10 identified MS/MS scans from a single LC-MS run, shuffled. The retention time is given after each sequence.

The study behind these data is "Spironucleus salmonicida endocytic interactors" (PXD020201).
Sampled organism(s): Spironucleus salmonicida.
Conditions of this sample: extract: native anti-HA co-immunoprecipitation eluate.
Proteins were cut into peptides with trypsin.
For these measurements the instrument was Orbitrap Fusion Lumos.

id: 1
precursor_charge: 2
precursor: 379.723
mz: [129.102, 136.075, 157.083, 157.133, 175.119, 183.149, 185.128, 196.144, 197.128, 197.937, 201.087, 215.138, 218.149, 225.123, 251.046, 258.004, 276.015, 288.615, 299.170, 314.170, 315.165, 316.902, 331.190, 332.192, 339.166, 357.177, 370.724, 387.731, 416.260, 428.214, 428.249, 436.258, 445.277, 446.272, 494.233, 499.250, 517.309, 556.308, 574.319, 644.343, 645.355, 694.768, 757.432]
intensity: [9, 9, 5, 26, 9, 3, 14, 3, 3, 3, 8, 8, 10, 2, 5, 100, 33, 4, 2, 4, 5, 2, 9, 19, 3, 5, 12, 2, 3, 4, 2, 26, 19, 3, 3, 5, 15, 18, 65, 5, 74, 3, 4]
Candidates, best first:
1. LAELNAK, probability 99%
Marked peaks: [(129.102, "y1-H2O"), (157.133, "a2"), (185.128, "b2"), (201.087, "int. AE"), (218.149, "y2"), (299.170, "int. LNA"), (314.170, "b3"), (315.165, "y3-NH3"), (332.192, "y3"), (339.166, "int. ELN-H2O"), (357.177, "int. ELN"), (428.214, "int. AELN"), (428.249, "y4-NH3"), (445.277, "y4"), (556.308, "y5-H2O"), (574.319, "y5"), (645.355, "y6")]
tR = 16.9 min

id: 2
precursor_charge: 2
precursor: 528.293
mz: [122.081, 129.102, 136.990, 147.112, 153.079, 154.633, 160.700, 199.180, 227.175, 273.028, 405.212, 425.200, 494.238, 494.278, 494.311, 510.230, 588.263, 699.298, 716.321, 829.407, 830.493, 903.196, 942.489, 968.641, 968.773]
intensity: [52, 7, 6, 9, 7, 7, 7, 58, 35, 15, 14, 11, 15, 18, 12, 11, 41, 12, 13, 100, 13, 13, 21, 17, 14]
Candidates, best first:
1. LLLQYYDK, probability 99%
Marked peaks: [(129.102, "y1-H2O"), (147.112, "y1"), (199.180, "a2"), (227.175, "b2"), (405.212, "int. LQY"), (425.200, "y3"), (588.263, "y4"), (699.298, "y5-NH3"), (716.321, "y5"), (829.407, "y6"), (942.489, "y7")]
tR = 26.1 min

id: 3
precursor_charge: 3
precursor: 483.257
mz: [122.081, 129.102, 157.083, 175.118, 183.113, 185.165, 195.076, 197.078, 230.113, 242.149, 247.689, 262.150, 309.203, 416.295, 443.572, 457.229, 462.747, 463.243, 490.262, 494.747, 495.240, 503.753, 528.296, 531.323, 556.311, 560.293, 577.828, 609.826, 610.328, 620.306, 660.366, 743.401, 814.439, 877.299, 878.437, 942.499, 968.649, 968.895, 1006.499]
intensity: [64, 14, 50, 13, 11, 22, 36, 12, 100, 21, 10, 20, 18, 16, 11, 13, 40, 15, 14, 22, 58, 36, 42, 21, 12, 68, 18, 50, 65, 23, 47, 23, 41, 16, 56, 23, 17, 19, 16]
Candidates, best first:
1. TQVLQAM(+15.99)EDRLK, probability 99%
Marked peaks: [(129.102, "y1-H2O"), (230.113, "b2"), (242.149, "int. LQ"), (416.295, "y3"), (494.747, "y8-H2O^2+"), (495.240, "y8-NH3^2+"), (503.753, "y8^2+"), (528.296, "y9-CH4SO^2+"), (531.323, "y4"), (560.293, "y9^2+"), (577.828, "y10-CH4SO^2+"), (609.826, "y10^2+"), (610.328, "y10^2+ isotope"), (660.366, "y5"), (743.401, "y6-CH4SO"), (814.439, "y7-CH4SO"), (878.437, "y7"), (942.499, "y8-CH4SO"), (1006.499, "y8")]
tR = 18.7 min

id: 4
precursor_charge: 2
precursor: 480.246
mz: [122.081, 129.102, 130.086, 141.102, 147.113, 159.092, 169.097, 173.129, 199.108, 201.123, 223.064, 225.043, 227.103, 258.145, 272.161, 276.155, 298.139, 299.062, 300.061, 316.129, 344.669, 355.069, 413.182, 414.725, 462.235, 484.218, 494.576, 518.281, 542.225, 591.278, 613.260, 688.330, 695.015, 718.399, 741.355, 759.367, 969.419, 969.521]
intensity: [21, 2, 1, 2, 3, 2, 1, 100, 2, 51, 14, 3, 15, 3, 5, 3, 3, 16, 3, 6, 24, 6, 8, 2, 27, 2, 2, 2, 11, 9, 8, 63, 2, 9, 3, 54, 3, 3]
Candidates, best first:
1. SLAPEWEK, probability 99%
Marked peaks: [(129.102, "y1-H2O"), (130.086, "y1-NH3"), (141.102, "int. AP-CO"), (147.113, "y1"), (159.092, "W immonium"), (169.097, "int. AP"), (173.129, "a2"), (199.108, "int. PE-CO"), (201.123, "b2"), (227.103, "int. PE"), (258.145, "y2-H2O"), (272.161, "b3"), (276.155, "y2"), (298.139, "int. APE"), (316.129, "int. EW"), (344.669, "y5^2+"), (413.182, "int. PEW"), (462.235, "y3"), (484.218, "int. APEW"), (542.225, "int. PEWE"), (591.278, "y4"), (688.330, "y5"), (741.355, "y6-H2O"), (759.367, "y6")]
tR = 22.2 min

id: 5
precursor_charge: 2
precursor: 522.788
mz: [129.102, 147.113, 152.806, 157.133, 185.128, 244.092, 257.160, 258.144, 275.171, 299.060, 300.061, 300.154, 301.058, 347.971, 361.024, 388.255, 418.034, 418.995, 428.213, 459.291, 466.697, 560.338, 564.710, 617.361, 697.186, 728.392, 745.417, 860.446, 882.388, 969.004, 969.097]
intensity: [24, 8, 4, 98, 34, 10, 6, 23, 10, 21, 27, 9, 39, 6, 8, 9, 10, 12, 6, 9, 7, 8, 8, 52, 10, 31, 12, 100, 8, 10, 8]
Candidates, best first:
1. ALDQGTALQK, probability 99%
Marked peaks: [(129.102, "y1-H2O"), (147.113, "y1"), (157.133, "a2"), (185.128, "b2"), (244.092, "int. DQ"), (257.160, "y2-H2O"), (258.144, "y2-NH3"), (275.171, "y2"), (300.154, "b3"), (388.255, "y3"), (428.213, "b4"), (459.291, "y4"), (560.338, "y5"), (617.361, "y6"), (728.392, "y7-NH3"), (745.417, "y7"), (860.446, "y8")]
tR = 16.9 min

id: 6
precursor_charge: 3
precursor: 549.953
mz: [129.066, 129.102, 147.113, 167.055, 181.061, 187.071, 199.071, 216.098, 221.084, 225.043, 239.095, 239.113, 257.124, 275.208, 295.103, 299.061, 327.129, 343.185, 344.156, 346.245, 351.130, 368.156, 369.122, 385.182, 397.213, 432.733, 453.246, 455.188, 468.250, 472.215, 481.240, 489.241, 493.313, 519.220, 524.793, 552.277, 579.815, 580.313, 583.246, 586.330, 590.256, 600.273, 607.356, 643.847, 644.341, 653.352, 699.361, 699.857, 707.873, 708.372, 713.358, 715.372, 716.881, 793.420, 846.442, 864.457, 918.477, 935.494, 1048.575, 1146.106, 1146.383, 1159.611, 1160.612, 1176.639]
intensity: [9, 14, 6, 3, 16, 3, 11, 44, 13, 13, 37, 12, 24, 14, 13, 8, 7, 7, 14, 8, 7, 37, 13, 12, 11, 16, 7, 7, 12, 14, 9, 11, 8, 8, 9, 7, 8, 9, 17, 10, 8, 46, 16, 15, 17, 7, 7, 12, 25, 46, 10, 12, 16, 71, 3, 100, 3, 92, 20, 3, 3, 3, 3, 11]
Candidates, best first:
1. SQQQQIAAGENFAKK, probability 99%
Marked peaks: [(129.066, "int. AG"), (129.102, "y1-H2O"), (147.113, "y1"), (187.071, "int. GE"), (199.071, "b2-NH3"), (216.098, "b2"), (257.124, "int. QQ"), (275.208, "y2"), (327.129, "b3-NH3"), (344.156, "b3"), (346.245, "y3"), (385.182, "int. QQQ"), (397.213, "y7^2+"), (432.733, "y8^2+"), (455.188, "b4-NH3"), (468.250, "y9^2+"), (472.215, "b4"), (493.313, "y4"), (524.793, "y10^2+"), (579.815, "y11-H2O^2+"), (580.313, "y11-NH3^2+"), (583.246, "b5-NH3"), (600.273, "b5"), (607.356, "y5"), (643.847, "y12-H2O^2+"), (644.341, "y12-NH3^2+"), (707.873, "y13-H2O^2+"), (708.372, "y13-NH3^2+"), (713.358, "b6"), (716.881, "y13^2+"), (793.420, "y7"), (846.442, "y8-H2O"), (864.457, "y8"), (935.494, "y9"), (1048.575, "y10"), (1159.611, "y11-NH3"), (1160.612, "y11-NH3 isotope"), (1176.639, "y11")]
tR = 17.3 min

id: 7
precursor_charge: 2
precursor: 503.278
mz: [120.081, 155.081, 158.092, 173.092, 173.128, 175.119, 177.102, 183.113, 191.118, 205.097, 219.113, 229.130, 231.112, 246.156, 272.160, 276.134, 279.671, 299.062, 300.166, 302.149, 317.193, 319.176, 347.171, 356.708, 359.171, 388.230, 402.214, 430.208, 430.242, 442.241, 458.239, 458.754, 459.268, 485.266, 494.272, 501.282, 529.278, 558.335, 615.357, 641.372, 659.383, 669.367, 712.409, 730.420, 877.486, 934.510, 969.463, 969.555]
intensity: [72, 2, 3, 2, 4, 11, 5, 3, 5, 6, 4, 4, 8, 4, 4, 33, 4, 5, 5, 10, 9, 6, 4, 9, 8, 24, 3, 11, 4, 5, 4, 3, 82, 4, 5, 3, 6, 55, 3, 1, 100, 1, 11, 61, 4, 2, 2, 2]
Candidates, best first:
1. AGFATVAAAAR, probability 99%
Marked peaks: [(120.081, "F immonium"), (155.081, "int. AT-H2O"), (158.092, "y1-NH3"), (173.092, "int. AT"), (175.119, "y1"), (177.102, "int. GF-CO"), (191.118, "int. FA-CO"), (205.097, "int. GF"), (219.113, "int. FA"), (229.130, "y2-NH3"), (246.156, "y2"), (272.160, "int. ATV"), (276.134, "b3"), (279.671, "y6^2+"), (300.166, "y3-NH3"), (317.193, "y3"), (319.176, "a4"), (347.171, "b4"), (356.708, "y8-H2O^2+"), (388.230, "y4"), (430.208, "b5-H2O"), (430.242, "y9-H2O^2+"), (442.241, "y5-NH3"), (458.754, "y10-H2O^2+"), (459.268, "y5"), (494.272, "precursor-H2O^2+"), (529.278, "b6-H2O"), (558.335, "y6"), (641.372, "y7-H2O"), (659.383, "y7"), (712.409, "y8-H2O"), (730.420, "y8"), (877.486, "y9"), (934.510, "y10")]
tR = 21.9 min

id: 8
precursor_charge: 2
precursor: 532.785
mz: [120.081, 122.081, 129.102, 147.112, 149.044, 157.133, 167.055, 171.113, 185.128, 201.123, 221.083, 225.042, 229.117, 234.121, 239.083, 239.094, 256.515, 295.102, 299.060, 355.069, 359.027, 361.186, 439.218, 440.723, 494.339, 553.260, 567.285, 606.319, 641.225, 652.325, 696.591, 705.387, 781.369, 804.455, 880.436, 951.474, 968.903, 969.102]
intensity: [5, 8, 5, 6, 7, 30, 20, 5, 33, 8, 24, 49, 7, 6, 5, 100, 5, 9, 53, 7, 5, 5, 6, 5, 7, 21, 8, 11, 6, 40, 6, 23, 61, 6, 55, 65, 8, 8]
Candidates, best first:
1. IAVEVNYEK, probability 99%
Marked peaks: [(129.102, "y1-H2O"), (147.112, "y1"), (157.133, "a2"), (171.113, "int. AV"), (185.128, "b2"), (201.123, "int. VE-CO"), (229.117, "int. VE"), (439.218, "y3"), (440.723, "y7^2+"), (553.260, "y4"), (652.325, "y5"), (781.369, "y6"), (880.436, "y7"), (951.474, "y8")]
tR = 21.0 min

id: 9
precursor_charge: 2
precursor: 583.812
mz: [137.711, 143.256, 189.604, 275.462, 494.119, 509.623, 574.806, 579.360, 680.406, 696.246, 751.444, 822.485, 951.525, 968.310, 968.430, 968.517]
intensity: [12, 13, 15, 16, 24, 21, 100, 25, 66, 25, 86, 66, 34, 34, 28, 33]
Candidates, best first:
1. QSEAATYIKR, probability 99%
Marked peaks: [(574.806, "precursor-H2O^2+"), (579.360, "y4"), (680.406, "y5"), (751.444, "y6"), (822.485, "y7"), (951.525, "y8")]
tR = 15.7 min

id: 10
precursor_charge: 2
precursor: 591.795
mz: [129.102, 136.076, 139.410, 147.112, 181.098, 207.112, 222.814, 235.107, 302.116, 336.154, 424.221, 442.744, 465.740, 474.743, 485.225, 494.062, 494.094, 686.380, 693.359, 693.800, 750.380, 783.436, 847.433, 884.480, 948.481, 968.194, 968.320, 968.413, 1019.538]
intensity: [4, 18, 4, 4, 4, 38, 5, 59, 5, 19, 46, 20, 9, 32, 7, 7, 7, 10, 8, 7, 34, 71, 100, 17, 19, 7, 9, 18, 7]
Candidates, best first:
1. YATPGM(+15.99)ASLQK, probability 99%
Marked peaks: [(129.102, "y1-H2O"), (136.076, "Y immonium"), (147.112, "y1"), (207.112, "a2"), (235.107, "b2"), (302.116, "int. PGM(+15.99)"), (336.154, "b3"), (424.221, "y8^2+"), (442.744, "y9-CH4SO^2+"), (465.740, "y9-H2O^2+"), (474.743, "y9^2+"), (686.380, "y7-CH4SO"), (693.359, "y6"), (750.380, "y7"), (783.436, "y8-CH4SO"), (847.433, "y8"), (884.480, "y9-CH4SO"), (948.481, "y9")]
tR = 17.3 min